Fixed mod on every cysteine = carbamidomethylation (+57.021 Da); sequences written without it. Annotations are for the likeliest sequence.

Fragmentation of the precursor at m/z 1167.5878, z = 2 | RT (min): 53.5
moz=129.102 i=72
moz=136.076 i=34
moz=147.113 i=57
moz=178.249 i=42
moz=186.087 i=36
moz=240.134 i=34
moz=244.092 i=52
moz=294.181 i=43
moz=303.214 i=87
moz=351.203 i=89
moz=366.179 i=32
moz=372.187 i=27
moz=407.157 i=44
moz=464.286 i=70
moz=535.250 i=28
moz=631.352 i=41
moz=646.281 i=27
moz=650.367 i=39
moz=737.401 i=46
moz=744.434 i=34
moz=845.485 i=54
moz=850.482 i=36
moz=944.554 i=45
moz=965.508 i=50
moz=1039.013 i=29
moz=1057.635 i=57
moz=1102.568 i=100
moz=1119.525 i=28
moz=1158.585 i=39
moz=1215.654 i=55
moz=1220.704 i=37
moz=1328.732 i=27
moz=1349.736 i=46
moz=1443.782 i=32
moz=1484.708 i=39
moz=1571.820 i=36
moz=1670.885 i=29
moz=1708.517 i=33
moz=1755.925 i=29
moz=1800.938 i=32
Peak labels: 147.113 [y1], 294.181 [y2], 351.203 [y3], 464.286 [y4], 650.367 [y5], 737.401 [y6], 850.482 [y7], 965.508 [y8], 1102.568 [y9], 1215.654 [y10], 1328.732 [y11], 1571.820 [y13], 1670.885 [y14], 1039.013 [y17++], 372.187 [b3], 1119.525 [b9], 1484.708 [b12], 129.102 [y1-H2O], 240.134 [b2-H2O], 646.281 [b5-H2O], 1158.585 [precursor-H2O++], 244.092 [NE internal], 366.179 [LHD internal], 407.157 [NEY internal], 136.076 [imm. Y]
Possible peptides:
* EKNEYVENILHDISWLGFK, firm, 99%
Molecular formula: C108H160N26O32 | Intensity explained: 64% | Bonds covered: 15 of 18 | Observed mass: 2333.161 Da
Probable second peptide in the scan: SVANYSDTFEYLVTLVNDKR (2+, m/z 1167.58): 303.214 [y2], 535.250 [b5], 631.352 [y5], 744.434 [y6], 845.485 [y7], 944.554 [y8], 1057.635 [y9], 1220.704 [y10], 1349.736 [y11]

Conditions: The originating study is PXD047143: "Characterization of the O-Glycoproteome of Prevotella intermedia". The sample was obtained from Prevotella intermedia ATCC 25611 = DSM 20706. Recorded for this sample: strain: ATCC 25611. Cleavage enzyme: trypsin. Spectrometer: Orbitrap Fusion Lumos.